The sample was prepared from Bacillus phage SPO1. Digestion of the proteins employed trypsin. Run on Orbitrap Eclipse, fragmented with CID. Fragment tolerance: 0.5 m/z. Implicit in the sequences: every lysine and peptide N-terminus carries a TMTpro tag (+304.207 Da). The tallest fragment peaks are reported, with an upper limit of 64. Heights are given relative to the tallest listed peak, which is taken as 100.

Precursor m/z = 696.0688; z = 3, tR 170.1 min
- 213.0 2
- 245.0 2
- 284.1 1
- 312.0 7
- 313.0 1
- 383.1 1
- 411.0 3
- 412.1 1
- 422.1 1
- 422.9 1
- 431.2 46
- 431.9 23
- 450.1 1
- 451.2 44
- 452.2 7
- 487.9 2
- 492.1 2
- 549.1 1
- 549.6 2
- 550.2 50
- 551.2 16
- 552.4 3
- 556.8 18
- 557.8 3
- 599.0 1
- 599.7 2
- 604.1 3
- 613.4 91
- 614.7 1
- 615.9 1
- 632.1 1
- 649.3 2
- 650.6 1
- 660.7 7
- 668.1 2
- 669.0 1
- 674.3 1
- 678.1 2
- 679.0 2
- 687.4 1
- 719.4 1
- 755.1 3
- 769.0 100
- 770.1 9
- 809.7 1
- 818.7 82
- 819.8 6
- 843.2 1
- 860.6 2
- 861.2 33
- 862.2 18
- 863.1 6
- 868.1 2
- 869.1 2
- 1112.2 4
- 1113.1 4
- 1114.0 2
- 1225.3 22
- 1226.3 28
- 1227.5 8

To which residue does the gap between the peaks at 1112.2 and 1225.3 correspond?
Observed difference: 113.1. Matching residue: leucine or isoleucine (L/I). Residue mass: 113.1.

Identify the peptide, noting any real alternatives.
TYVSIDEIPDVVK, 0.99

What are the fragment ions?
y5++ (431.2) | y1+ (451.2) | y1+ iso1 (452.2) | y2+ (550.2) | y2+ iso1 (551.2) | y7++ (552.4) | b7++ (556.8) | b8-H2O++ (604.1) | b8++ (613.4) | y3+ (649.3) | b3+ (668.1) | b3+ iso1 (669.0) | b4+ (755.1) | b11++ (769.0) | b12++ (818.7) | y5+ (861.2) | y5+ iso1 (862.2) | b7+ (1112.2) | b8+ (1225.3)

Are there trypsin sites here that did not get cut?
No.